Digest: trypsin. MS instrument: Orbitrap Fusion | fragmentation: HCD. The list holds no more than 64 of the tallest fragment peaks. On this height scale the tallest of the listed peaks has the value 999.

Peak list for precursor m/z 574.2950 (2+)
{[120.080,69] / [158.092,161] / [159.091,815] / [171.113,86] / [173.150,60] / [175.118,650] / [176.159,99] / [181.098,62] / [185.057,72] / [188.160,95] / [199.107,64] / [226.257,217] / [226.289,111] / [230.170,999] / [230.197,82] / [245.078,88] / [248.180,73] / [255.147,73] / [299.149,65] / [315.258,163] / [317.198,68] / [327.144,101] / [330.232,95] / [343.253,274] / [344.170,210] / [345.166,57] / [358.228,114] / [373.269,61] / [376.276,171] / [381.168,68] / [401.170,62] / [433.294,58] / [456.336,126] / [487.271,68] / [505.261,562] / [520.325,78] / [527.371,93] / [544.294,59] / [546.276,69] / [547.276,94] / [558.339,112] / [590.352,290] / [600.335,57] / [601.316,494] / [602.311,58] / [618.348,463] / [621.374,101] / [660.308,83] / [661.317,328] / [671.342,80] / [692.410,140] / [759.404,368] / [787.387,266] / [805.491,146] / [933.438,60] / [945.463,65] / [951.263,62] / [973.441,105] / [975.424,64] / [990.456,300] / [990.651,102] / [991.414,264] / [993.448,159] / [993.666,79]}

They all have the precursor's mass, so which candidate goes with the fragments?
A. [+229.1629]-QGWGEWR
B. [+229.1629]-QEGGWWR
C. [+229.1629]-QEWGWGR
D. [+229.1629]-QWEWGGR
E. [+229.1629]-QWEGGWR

B
b and y ions matched: 3 for A, 8 for B, 4 for C, 2 for D and 3 for E.

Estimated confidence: confident
Labelled peaks:
whole tag 230.170
imm W 159.091
y1 175.118
b4 601.316
y5 661.317
b5 787.387
y2-NH3 344.170
y1-NH3 158.092
b1 358.228
a1 330.232
y3 547.276
b2 487.271
b3 544.294